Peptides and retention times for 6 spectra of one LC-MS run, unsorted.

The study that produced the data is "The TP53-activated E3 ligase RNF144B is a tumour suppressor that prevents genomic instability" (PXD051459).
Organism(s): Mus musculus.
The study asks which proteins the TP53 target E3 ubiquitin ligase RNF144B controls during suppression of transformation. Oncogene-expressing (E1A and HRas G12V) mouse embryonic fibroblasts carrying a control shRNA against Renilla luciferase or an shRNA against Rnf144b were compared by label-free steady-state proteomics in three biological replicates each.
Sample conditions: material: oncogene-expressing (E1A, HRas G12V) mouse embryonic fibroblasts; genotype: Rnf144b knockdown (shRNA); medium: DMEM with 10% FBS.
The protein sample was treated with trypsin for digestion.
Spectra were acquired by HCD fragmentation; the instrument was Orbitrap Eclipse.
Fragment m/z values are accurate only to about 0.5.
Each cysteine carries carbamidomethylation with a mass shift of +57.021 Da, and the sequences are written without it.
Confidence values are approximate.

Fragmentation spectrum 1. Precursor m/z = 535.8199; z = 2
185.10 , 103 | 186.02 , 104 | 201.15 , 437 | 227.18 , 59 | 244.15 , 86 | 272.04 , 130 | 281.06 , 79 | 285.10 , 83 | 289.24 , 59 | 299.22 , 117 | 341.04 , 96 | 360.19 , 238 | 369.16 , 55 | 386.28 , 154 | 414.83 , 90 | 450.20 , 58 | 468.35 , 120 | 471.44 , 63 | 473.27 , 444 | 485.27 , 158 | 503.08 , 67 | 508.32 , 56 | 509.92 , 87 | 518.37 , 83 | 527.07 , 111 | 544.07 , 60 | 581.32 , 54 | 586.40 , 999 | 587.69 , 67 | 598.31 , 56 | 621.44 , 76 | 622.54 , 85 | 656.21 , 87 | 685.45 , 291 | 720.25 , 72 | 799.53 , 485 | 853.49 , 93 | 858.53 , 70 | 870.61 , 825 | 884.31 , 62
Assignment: SLANVLLANR
Match probability: 99%
What each peak is:
185.10 , 103 "?" | 186.02 , 104 "?" | 201.15 , 437 "b2" | 227.18 , 59 "?" | 244.15 , 86 "a3" | 272.04 , 130 "b3" | 281.06 , 79 "?" | 285.10 , 83 "?" | 289.24 , 59 "y2" | 299.22 , 117 "?" | 341.04 , 96 "?" | 360.19 , 238 "y3" | 369.16 , 55 "b4-NH3" | 386.28 , 154 "b4" | 414.83 , 90 "?" | 450.20 , 58 "?" | 468.35 , 120 "b5-NH3" | 471.44 , 63 "?" | 473.27 , 444 "y4" | 485.27 , 158 "b5" | 503.08 , 67 "?" | 508.32 , 56 "?" | 509.92 , 87 "?" | 518.37 , 83 "?" | 527.07 , 111 "prec-H2O(2+)" | 544.07 , 60 "?" | 581.32 , 54 "b6-NH3" | 586.40 , 999 "y5" | 587.69 , 67 "?" | 598.31 , 56 "b6" | 621.44 , 76 "?" | 622.54 , 85 "?" | 656.21 , 87 "?" | 685.45 , 291 "y6" | 720.25 , 72 "?" | 799.53 , 485 "y7" | 853.49 , 93 "y8-NH3" | 858.53 , 70 "?" | 870.61 , 825 "y8" | 884.31 , 62 "?"
RT: 62.0 min

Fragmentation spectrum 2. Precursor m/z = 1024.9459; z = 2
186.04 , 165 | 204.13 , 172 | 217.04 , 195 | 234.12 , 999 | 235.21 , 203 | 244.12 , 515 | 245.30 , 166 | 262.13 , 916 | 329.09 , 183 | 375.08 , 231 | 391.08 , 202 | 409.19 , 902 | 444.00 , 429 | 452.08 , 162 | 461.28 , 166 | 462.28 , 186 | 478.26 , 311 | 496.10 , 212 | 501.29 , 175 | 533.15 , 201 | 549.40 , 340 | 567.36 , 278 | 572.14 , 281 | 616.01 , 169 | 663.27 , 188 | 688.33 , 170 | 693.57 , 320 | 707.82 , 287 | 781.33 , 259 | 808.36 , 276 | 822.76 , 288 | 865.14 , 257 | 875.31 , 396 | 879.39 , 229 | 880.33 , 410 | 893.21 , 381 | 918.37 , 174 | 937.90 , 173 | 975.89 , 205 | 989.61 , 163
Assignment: NFFSASCVPCADQSSFPK
Match probability: 99%
What each peak is:
186.04 , 165 "?" | 204.13 , 172 "?" | 217.04 , 195 "?" | 234.12 , 999 "a2" | 235.21 , 203 "?" | 244.12 , 515 "y2" | 245.30 , 166 "?" | 262.13 , 916 "b2" | 329.09 , 183 "?" | 375.08 , 231 "?" | 391.08 , 202 "b3-H2O or y3" | 409.19 , 902 "b3" | 444.00 , 429 "?" | 452.08 , 162 "?" | 461.28 , 166 "y4-NH3" | 462.28 , 186 "?" | 478.26 , 311 "y4" | 496.10 , 212 "b4" | 501.29 , 175 "?" | 533.15 , 201 "?" | 549.40 , 340 "?" | 567.36 , 278 "b5" | 572.14 , 281 "?" | 616.01 , 169 "?" | 663.27 , 188 "?" | 688.33 , 170 "?" | 693.57 , 320 "?" | 707.82 , 287 "?" | 781.33 , 259 "?" | 808.36 , 276 "y7" | 822.76 , 288 "?" | 865.14 , 257 "?" | 875.31 , 396 "?" | 879.39 , 229 "y8" | 880.33 , 410 "?" | 893.21 , 381 "?" | 918.37 , 174 "?" | 937.90 , 173 "?" | 975.89 , 205 "?" | 989.61 , 163 "?"
RT: 73.2 min

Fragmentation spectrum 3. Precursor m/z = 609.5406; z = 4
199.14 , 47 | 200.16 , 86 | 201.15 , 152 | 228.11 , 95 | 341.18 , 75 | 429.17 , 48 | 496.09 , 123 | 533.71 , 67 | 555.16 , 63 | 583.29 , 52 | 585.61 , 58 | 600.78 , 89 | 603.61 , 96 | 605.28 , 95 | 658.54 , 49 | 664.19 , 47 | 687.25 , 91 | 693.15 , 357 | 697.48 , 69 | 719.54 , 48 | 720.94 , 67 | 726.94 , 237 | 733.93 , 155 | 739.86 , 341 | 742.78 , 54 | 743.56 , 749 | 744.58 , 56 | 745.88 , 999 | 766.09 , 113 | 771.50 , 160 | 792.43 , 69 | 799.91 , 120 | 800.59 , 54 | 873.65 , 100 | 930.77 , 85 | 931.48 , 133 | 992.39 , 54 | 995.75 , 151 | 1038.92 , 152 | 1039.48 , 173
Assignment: SLGTSEDSQHFTCTIWRPQGK
Match probability: 99%
What each peak is:
199.14 , 47 "?" | 200.16 , 86 "?" | 201.15 , 152 "b2" | 228.11 , 95 "?" | 341.18 , 75 "b4-H2O" | 429.17 , 48 "y4" | 496.09 , 123 "?" | 533.71 , 67 "?" | 555.16 , 63 "?" | 583.29 , 52 "?" | 585.61 , 58 "?" | 600.78 , 89 "?" | 603.61 , 96 "?" | 605.28 , 95 "prec-H2O(4+)" | 658.54 , 49 "?" | 664.19 , 47 "?" | 687.25 , 91 "?" | 693.15 , 357 "y17(3+)" | 697.48 , 69 "y11(2+)" | 719.54 , 48 "?" | 720.94 , 67 "?" | 726.94 , 237 "y18(3+)" | 733.93 , 155 "?" | 739.86 , 341 "y19-H2O(3+)" | 742.78 , 54 "?" | 743.56 , 749 "?" | 744.58 , 56 "?" | 745.88 , 999 "y19(3+)" | 766.09 , 113 "y12(2+)" | 771.50 , 160 "y6" | 792.43 , 69 "?" | 799.91 , 120 "?" | 800.59 , 54 "?" | 873.65 , 100 "y14(2+)" | 930.77 , 85 "y15(2+)" | 931.48 , 133 "?" | 992.39 , 54 "?" | 995.75 , 151 "y16(2+)" | 1038.92 , 152 "?" | 1039.48 , 173 "y17(2+)"
RT: 48.8 min

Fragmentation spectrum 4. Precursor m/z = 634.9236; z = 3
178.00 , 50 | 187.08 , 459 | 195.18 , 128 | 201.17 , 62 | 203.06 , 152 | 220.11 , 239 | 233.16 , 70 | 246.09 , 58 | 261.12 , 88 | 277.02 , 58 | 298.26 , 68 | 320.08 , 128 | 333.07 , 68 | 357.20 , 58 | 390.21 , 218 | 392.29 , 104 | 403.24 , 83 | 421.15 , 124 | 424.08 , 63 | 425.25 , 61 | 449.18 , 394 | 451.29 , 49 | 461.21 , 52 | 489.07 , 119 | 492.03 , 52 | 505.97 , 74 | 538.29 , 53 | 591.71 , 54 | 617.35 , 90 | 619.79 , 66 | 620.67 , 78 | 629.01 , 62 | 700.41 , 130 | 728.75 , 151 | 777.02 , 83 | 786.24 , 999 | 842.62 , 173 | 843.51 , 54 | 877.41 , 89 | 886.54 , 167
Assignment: GHDDLGDHYLDCGDLSN
Match probability: 99%
What each peak is:
178.00 , 50 "?" | 187.08 , 459 "?" | 195.18 , 128 "b2" | 201.17 , 62 "?" | 203.06 , 152 "y2-NH3" | 220.11 , 239 "y2" | 233.16 , 70 "?" | 246.09 , 58 "?" | 261.12 , 88 "?" | 277.02 , 58 "?" | 298.26 , 68 "b6(2+)" | 320.08 , 128 "?" | 333.07 , 68 "y3" | 357.20 , 58 "?" | 390.21 , 218 "?" | 392.29 , 104 "?" | 403.24 , 83 "?" | 421.15 , 124 "?" | 424.08 , 63 "b8(2+)" | 425.25 , 61 "?" | 449.18 , 394 "?" | 451.29 , 49 "?" | 461.21 , 52 "?" | 489.07 , 119 "?" | 492.03 , 52 "?" | 505.97 , 74 "b9(2+)" | 538.29 , 53 "b5" | 591.71 , 54 "?" | 617.35 , 90 "?" | 619.79 , 66 "b11(2+)" | 620.67 , 78 "?" | 629.01 , 62 "prec-H2O(3+)" | 700.41 , 130 "?" | 728.75 , 151 "b13(2+)" | 777.02 , 83 "b14-H2O(2+)" | 786.24 , 999 "b14(2+)" | 842.62 , 173 "b15(2+)" | 843.51 , 54 "?" | 877.41 , 89 "?" | 886.54 , 167 "?"
RT: 52.7 min

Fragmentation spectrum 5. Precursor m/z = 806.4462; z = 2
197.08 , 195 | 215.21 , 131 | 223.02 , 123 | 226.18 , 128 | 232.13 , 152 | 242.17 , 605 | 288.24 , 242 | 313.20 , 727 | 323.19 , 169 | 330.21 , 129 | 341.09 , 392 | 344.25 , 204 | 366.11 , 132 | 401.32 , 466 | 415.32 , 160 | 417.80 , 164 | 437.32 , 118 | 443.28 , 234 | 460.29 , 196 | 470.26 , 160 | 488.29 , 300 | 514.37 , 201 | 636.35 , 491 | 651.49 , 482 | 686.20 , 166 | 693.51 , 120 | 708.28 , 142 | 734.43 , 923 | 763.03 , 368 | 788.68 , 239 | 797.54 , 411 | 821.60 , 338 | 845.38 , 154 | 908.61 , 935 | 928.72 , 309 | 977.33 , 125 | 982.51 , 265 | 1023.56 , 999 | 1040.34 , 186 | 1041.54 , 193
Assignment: SGPVFTDSGIHIILR
Match probability: 99%
What each peak is:
197.08 , 195 "?" | 215.21 , 131 "?" | 223.02 , 123 "?" | 226.18 , 128 "?" | 232.13 , 152 "?" | 242.17 , 605 "b3" | 288.24 , 242 "y2" | 313.20 , 727 "a4" | 323.19 , 169 "b4-H2O" | 330.21 , 129 "?" | 341.09 , 392 "b4" | 344.25 , 204 "?" | 366.11 , 132 "?" | 401.32 , 466 "y3" | 415.32 , 160 "?" | 417.80 , 164 "?" | 437.32 , 118 "?" | 443.28 , 234 "?" | 460.29 , 196 "a5" | 470.26 , 160 "b5-H2O" | 488.29 , 300 "b5" | 514.37 , 201 "y4" | 636.35 , 491 "y11(2+)" | 651.49 , 482 "y5" | 686.20 , 166 "y12(2+) or b7-H2O" | 693.51 , 120 "?" | 708.28 , 142 "?" | 734.43 , 923 "y13(2+)" | 763.03 , 368 "y14(2+)" | 788.68 , 239 "?" | 797.54 , 411 "prec-H2O(2+)" | 821.60 , 338 "y7" | 845.38 , 154 "?" | 908.61 , 935 "y8" | 928.72 , 309 "?" | 977.33 , 125 "?" | 982.51 , 265 "?" | 1023.56 , 999 "y9" | 1040.34 , 186 "?" | 1041.54 , 193 "?"
RT: 72.0 min

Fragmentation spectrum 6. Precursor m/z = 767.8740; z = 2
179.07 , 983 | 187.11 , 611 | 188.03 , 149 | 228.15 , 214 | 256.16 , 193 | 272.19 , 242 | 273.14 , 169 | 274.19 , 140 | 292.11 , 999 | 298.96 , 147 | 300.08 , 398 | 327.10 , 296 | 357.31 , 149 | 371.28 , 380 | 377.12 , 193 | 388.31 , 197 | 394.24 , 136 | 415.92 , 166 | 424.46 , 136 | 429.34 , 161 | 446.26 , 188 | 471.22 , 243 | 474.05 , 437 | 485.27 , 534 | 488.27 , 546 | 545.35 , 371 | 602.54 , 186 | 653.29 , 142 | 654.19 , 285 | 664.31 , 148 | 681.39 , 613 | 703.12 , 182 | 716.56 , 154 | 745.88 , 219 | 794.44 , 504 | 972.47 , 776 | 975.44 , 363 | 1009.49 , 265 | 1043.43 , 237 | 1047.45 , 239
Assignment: SVSAFAPICNPVLC
Match probability: 99%
What each peak is:
179.07 , 983 "y1" | 187.11 , 611 "b2" | 188.03 , 149 "?" | 228.15 , 214 "?" | 256.16 , 193 "b3-H2O" | 272.19 , 242 "?" | 273.14 , 169 "?" | 274.19 , 140 "?" | 292.11 , 999 "y2" | 298.96 , 147 "?" | 300.08 , 398 "?" | 327.10 , 296 "b4-H2O" | 357.31 , 149 "?" | 371.28 , 380 "?" | 377.12 , 193 "?" | 388.31 , 197 "?" | 394.24 , 136 "?" | 415.92 , 166 "?" | 424.46 , 136 "?" | 429.34 , 161 "?" | 446.26 , 188 "?" | 471.22 , 243 "y4-NH3" | 474.05 , 437 "?" | 485.27 , 534 "?" | 488.27 , 546 "y4" | 545.35 , 371 "b6-H2O" | 602.54 , 186 "?" | 653.29 , 142 "?" | 654.19 , 285 "?" | 664.31 , 148 "?" | 681.39 , 613 "?" | 703.12 , 182 "?" | 716.56 , 154 "?" | 745.88 , 219 "?" | 794.44 , 504 "?" | 972.47 , 776 "y8" | 975.44 , 363 "?" | 1009.49 , 265 "?" | 1043.43 , 237 "y9" | 1047.45 , 239 "b10"
RT: 91.9 min